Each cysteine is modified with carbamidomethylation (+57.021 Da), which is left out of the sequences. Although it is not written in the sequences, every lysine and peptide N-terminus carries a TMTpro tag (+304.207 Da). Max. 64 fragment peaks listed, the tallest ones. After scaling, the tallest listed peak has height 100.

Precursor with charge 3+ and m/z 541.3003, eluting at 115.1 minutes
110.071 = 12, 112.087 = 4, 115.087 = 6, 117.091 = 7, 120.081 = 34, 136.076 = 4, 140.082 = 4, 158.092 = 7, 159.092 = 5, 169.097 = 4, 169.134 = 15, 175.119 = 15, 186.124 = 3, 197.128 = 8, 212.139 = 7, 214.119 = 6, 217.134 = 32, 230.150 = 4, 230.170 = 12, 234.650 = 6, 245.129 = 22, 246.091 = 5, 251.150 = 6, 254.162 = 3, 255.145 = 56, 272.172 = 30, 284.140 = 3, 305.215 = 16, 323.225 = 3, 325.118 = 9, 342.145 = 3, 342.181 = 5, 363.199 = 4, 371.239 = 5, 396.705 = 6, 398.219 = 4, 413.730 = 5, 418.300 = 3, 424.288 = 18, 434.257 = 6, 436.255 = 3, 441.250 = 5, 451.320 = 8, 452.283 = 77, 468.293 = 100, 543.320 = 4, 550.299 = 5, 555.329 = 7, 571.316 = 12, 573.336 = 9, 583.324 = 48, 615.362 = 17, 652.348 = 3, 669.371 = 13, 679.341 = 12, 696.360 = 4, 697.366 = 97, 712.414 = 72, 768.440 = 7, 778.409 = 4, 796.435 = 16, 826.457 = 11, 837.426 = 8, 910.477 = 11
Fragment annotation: 468.293 -> y4, 697.366 -> b3, 452.283 -> b1, 712.414 -> y6, 255.145 -> y2-NH3, 583.324 -> b2, 120.081 -> F immonium, 217.134 -> internal PF-CO, 272.172 -> y2, 245.129 -> internal PF, 424.288 -> a1, 615.362 -> y5, 796.435 -> b4, 305.215 -> tag ion, 169.134 -> internal PV-CO, 175.119 -> y1, 669.371 -> a3, 826.457 -> y7, 910.477 -> b5, 197.128 -> internal PV, 768.440 -> a4, 555.329 -> a2, 158.092 -> y1-NH3, 214.119 -> internal NV, 234.650 -> y4²⁺, 342.181 -> internal PFP, 441.250 -> internal PFPV, 246.091 -> internal MN, 371.239 -> y3, 413.730 -> y7²⁺, 112.087 -> R-NH3 immonium, 254.162 -> y2-H2O, 186.124 -> y3²⁺
Candidate: FMNVNPFPVPR, 0.99
PTMs: only the fixed ones
Molecular formula: C70[13C]7H117N17[15N]2O17S
Calculated monoisotopic mass: 1620.8771 Da
Matched intensity: 81%
Cleavages seen: 10 of 10
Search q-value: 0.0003
From protein: Evolutionarily conserved signaling intermediate in Toll pathway, mitochondrial (ECSIT, Q9BQ95)
Position in protein: 207-217
Neutral mass: 1620.879 Da
Residues the ladder does not order: none

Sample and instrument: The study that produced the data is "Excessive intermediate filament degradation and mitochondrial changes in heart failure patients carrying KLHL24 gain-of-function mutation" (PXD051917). Material from Homo sapiens was analysed. For digestion, trypsin was used. Instrument: Orbitrap Exploris 480; fragmentation: HCD.